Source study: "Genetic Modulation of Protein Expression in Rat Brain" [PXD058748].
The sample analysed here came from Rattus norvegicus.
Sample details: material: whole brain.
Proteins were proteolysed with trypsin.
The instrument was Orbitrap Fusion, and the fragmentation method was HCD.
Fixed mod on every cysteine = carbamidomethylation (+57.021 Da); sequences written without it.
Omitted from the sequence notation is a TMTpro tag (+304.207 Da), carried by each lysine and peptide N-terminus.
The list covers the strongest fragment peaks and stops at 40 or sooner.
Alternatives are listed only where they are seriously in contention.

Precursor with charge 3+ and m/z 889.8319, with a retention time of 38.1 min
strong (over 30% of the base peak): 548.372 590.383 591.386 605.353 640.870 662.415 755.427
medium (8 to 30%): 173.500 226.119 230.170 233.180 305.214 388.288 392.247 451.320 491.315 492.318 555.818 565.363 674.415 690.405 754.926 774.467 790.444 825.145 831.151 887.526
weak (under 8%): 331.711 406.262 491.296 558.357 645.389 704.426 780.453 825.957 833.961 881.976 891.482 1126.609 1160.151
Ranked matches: {"EKDEVAVEASNPQPNK": "99%"}
Molecular formula: C97[13C]21H194N24[15N]6O38 | Calculated monoisotopic mass: 2666.4697 Da | Precursor mass error: +1.6 ppm | Matched intensity: 55% | Source protein: Cap binding complex dependent translation initiation factor (Ctif, A0A8I6AQ79) | Residues: 356-371 | Residues whose order the peaks leave open: E1-D3, P12-Q13
Identified fragments:
- 662.415: y3
- 640.870: b6^2
- 755.427: b8^2 M+1
- 605.353: b5^2
- 754.926: b8^2
- 690.405: b7^2
- 451.320: y1
- 226.119: int. PQ
- 887.526: y5
- 305.214: cleaved tag
- 555.818: b4^2
- 790.444: b9^2
- 565.363: y2
- 881.976: b11-18^2
- 491.296: b3^2
- 331.711: y3^2
- 833.961: b10^2
- 406.262: a1
- 645.389: y3-17